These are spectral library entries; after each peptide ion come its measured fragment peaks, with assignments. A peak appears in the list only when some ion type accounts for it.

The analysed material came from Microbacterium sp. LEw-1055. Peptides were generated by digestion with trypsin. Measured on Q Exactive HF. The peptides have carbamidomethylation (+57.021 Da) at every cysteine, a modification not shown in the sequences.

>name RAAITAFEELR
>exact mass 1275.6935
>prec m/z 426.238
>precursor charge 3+
Mass & Relative & ion \\
120.081 & 999 & imm. F \\
175.119 & 467 & y1+ \\
288.203 & 233 & y2+ \\
299.181 & 221 & b3+ \\
384.270 & 68 & a4+ \\
412.265 & 72 & b4+ \\
417.247 & 80 & y3+ \\
513.315 & 70 & b5+ \\
546.288 & 76 & y4+ \\
//
Probability: 0.99